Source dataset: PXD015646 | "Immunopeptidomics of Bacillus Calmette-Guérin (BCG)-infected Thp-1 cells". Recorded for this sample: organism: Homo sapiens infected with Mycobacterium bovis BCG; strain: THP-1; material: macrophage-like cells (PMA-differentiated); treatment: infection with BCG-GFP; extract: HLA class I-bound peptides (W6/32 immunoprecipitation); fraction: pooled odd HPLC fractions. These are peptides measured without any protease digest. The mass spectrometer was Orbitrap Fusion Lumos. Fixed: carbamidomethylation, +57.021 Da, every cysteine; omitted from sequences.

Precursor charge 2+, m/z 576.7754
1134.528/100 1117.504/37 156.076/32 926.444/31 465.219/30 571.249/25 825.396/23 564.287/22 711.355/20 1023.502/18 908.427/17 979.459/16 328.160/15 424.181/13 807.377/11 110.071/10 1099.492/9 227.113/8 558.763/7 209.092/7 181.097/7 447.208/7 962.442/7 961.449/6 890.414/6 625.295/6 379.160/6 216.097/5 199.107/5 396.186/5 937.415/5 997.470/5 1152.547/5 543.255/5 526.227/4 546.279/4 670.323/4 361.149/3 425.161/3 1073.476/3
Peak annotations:
- y1, 156.076
- y2, 227.113
- y3, 328.160
- y4, 465.219
- y5, 564.287
- y6, 711.355
- y9, 1023.502
- b9, 997.470
- y4-H2O, 447.208
- y5-H2O, 546.279
- b2-H2O, 209.092
- b4-H2O, 424.181
- b4-NH3, 425.161
- b5-H2O, 571.249
- b6-H2O, 670.323
- b7-H2O, 807.377
- b8-H2O, 908.427
- b9-H2O, 979.459
- a2, 199.107
- precursor, 1152.547
- int(TN), 216.097
- immonium H, 110.071
First choice: EPTNFVHTAH
ID confidence: 99%
Next best: none in contention
Chemical formula: C51H73N15O16 | Calculated mass: 1151.5360 Da | Mass error: +0.2 ppm | Share of listed intensity explained: 51% | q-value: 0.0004 | Source protein: CDC42 small effector protein 2 (CDC42SE2, Q9NRR3) | Location: 31-40 | Observed mass: 1151.536 Da | Residues whose order the peaks leave open: P2-N4